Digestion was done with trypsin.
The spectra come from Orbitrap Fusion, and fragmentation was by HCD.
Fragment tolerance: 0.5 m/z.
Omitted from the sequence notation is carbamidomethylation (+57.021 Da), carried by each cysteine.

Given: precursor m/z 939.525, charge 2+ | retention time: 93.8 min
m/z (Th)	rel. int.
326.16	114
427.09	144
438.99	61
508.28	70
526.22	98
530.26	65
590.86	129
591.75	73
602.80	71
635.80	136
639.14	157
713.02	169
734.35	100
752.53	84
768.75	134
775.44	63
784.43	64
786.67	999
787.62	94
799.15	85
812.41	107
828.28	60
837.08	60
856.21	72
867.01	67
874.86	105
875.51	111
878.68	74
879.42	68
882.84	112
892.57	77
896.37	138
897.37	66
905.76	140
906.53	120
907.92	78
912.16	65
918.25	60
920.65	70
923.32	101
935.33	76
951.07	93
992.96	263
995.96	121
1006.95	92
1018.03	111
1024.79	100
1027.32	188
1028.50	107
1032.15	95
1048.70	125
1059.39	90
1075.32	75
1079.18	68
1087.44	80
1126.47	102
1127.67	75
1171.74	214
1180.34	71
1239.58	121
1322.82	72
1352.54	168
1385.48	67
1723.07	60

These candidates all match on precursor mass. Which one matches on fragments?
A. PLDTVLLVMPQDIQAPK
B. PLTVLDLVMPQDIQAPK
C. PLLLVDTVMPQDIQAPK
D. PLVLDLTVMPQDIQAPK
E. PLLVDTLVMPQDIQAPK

Answer: A (PLDTVLLVMPQDIQAPK). In terms of matched b and y ions, the counts are 13 for A, 10 for B, 7 for C, 8 for D and 9 for E.

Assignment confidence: 99%
Peak identities:
| m/z | ion |
|---|---|
| 799.15 | y7 |
| 896.37 | y8 |
| 1027.32 | y9 |
| 1126.47 | y10 |
| 1239.58 | y11 |
| 1352.54 | y12 |
| 326.16 | b3 |
| 427.09 | b4 |
| 526.22 | b5 |
| 639.14 | b6 |
| 752.53 | b7 |
| 1322.82 | b12 |
| 879.42 | y8-17 |
| 508.28 | b5-18 |
| 734.35 | b7-18 |
| 897.37 | y8 13C |
| 1028.50 | y9 13C |